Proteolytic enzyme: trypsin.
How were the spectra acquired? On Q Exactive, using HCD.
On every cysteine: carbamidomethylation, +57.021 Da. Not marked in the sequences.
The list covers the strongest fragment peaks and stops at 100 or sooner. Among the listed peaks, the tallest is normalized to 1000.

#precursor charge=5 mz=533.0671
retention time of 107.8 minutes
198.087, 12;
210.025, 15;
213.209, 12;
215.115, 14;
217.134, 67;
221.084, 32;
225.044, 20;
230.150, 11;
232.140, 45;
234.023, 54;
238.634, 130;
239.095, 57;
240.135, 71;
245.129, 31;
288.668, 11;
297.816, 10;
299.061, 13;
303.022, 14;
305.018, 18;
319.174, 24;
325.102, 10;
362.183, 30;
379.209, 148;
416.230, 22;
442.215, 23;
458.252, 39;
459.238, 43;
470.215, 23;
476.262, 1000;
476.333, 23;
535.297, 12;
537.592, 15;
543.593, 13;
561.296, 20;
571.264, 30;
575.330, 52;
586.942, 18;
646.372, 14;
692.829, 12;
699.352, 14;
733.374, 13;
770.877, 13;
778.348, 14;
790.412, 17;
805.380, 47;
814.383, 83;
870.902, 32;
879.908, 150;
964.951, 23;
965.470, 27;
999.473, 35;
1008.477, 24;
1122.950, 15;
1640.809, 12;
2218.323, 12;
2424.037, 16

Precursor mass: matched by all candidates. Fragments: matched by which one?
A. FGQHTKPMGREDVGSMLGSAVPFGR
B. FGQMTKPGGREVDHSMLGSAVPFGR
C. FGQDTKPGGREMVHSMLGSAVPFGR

Final answer: A, FGQHTKPMGREDVGSMLGSAVPFGR. Matched b and y ions stand at 18 for A, 15 for B and 14 for C.

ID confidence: very high
Assigned peaks: 232.140 (y2), 379.209 (y3), 476.262 (y4), 238.634 (y4++), 575.330 (y5), 646.372 (y6), 790.412 (y8), 561.296 (y11++), 470.215 (b4), 571.264 (b5), 699.352 (b6), 692.829 (b12++), 770.877 (b14++), 814.383 (b15++), 879.908 (b16++), 586.942 (b16+++), 964.951 (b18++), 1008.477 (b19++), 215.115 (y2-NH3), 362.183 (y3-NH3), 458.252 (y4-H2O), 459.238 (y4-NH3), 805.380 (b15-H2O++), 870.902 (b16-H2O++), 999.473 (b19-H2O++), 217.134 (internal PF-CO), 230.150 (internal TK), 245.129 (internal PF)